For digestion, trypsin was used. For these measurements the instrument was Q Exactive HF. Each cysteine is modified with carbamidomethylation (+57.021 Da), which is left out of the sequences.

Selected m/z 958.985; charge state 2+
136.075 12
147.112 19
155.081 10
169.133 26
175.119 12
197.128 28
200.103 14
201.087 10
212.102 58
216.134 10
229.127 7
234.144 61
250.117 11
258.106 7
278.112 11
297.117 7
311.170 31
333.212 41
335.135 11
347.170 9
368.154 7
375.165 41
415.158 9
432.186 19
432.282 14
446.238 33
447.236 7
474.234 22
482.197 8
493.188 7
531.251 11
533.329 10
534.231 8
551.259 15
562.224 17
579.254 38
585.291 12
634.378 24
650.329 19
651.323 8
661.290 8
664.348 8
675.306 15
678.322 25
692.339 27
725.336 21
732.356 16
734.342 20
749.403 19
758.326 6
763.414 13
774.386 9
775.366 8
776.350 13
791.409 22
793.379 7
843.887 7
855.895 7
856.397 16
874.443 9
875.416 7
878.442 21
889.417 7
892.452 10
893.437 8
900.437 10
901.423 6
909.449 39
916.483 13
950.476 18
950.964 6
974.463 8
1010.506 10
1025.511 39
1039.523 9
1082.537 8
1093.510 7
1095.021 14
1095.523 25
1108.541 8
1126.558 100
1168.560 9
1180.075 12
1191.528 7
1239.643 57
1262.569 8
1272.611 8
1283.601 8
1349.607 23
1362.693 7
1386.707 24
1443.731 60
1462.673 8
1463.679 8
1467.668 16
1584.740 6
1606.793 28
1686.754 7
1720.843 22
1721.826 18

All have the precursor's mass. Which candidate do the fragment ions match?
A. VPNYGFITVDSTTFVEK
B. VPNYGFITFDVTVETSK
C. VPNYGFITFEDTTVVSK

Chosen: C (VPNYGFITFEDTTVVSK). Counting the matched b and y ions gives 16 for A, 21 for B and 27 for C.

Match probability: 0.99
Peak assignments: 1126.56: y10; 234.14: y2; 1443.73: y13; 212.10: int(PN); 1239.64: y11; 375.17: int(PNY); 333.21: y3; 909.45: y16++; 1025.51: y9; 579.25: int(PNYGF); 446.24: a4; 311.17: b3; 197.13: b2; 1606.79: y14; 692.34: int(PNYGFI); 169.13: a2; 678.32: b6; 634.38: y6; 1386.71: y12; 1720.84: y15; 474.23: b4; 791.41: b7; 878.44: y8; 432.19: int(PNYG); 650.33: a6; 749.40: y7; 147.11: y1; 950.48: p-NH3++; 1467.67: b13-H2O; 432.28: y4; 763.41: a7; 136.08: Y immonium; 335.14: int(NYG); 531.25: b5; 278.11: int(NY); 250.12: int(NY-CO); 892.45: b8; 216.13: y2-H2O; 900.44: y16-H2O++; 533.33: y5; 1039.52: b9; 1168.56: b10; 774.39: b7-NH3; 874.44: b8-H2O; 1283.60: b11; 1108.54: y10-H2O; 661.29: b6-NH3; 493.19: int(TFED); 1584.74: b14